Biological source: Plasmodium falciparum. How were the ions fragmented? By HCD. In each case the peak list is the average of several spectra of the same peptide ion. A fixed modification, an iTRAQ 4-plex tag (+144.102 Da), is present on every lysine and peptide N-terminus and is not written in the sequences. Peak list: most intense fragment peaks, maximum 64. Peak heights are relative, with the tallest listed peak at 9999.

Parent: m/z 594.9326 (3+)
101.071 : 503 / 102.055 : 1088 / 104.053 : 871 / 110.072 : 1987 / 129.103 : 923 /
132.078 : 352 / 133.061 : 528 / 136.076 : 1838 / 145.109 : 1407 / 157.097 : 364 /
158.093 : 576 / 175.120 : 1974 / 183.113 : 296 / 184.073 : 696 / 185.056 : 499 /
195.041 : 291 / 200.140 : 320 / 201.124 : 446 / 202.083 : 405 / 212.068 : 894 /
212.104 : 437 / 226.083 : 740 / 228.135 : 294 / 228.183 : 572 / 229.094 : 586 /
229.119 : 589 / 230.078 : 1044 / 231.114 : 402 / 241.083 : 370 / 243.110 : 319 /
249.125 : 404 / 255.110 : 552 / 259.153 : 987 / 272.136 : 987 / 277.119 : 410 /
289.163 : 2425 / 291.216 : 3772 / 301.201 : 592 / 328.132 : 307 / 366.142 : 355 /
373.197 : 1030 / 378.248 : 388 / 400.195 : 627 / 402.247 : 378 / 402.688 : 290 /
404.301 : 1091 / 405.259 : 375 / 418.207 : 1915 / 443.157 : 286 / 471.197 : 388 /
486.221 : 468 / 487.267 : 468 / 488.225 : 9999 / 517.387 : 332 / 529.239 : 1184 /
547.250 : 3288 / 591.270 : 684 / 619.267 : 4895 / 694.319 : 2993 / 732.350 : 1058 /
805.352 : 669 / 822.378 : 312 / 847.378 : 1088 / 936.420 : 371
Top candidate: NNDMLDNQFEENR
Conf.: almost certain
Modifications: only the fixed ones; Molecular formula: C69[13C]3H111N22[15N]O28S; Bonds covered: 12 of 12
Fragment assignments: [(175.120, "y1 +R"), (289.163, "y2 +N"), (418.207, "y3 +E"), (547.250, "y4 +E"), (694.319, "y5 +F"), (822.378, "y6 +Q"), (936.420, "y7 +N"), (259.153, "b1 +N"), (373.197, "b2 +N"), (488.225, "b3 +D"), (619.267, "b4 +M"), (732.350, "b5 +L"), (847.378, "b6 +D"), (158.093, "y1-NH3"), (272.136, "y2-NH3"), (400.195, "y3-H2O"), (529.239, "y4-H2O"), (805.352, "y6-NH3"), (402.688, "y6-H2O 2+"), (471.197, "b3-NH3"), (591.270, "a4"), (201.124, "internal-LD-CO"), (202.083, "internal-ND-CO"), (229.119, "internal-LD"), (230.078, "internal-ND"), (243.110, "internal-NQ"), (249.125, "internal-FE-CO"), (277.119, "internal-FE"), (101.071, "imm(Q)"), (102.055, "imm(E)"), (104.053, "imm(M)"), (145.109, "whole tag")]